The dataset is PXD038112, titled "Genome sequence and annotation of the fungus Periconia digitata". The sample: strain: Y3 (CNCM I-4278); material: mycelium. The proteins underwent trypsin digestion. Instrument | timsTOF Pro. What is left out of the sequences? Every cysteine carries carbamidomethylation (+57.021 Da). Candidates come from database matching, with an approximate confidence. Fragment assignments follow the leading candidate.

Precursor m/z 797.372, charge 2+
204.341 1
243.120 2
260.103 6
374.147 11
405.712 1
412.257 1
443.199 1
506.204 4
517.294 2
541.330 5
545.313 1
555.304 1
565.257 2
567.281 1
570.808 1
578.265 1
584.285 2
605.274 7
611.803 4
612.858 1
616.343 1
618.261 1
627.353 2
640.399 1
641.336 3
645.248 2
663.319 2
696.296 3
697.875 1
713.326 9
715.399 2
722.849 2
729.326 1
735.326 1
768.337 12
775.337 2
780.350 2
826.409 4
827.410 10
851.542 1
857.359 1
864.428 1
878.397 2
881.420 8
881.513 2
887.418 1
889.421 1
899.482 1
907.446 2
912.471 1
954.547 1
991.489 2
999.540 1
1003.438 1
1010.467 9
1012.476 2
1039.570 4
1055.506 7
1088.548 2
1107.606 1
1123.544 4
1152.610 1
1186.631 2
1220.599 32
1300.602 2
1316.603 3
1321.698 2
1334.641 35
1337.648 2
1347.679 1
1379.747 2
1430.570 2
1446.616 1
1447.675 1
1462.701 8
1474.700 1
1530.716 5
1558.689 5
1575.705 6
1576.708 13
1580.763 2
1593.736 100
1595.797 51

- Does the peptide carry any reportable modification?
  No, none to report.

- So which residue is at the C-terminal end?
  Lysine, i.e. K.

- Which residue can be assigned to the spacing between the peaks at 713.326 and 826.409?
  Spacing 113.083 -> leucine or isoleucine (L/I), residue mass 113.084.

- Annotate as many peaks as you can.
  506.204 → y4
605.274 → y5
768.337 → y6
881.420 → y7
1010.467 → y8
1123.544 → y9
1220.599 → y10
1334.641 → y11
1462.701 → y12
260.103 → b2
374.147 → b3
584.285 → b5
713.326 → b6
826.409 → b7
1088.548 → b9
722.849 → y12-H2O++
696.296 → b6-NH3
1593.736 → p
715.399 → internal PLEIYV

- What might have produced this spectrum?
  MQNPLEIYVDDEK (99%)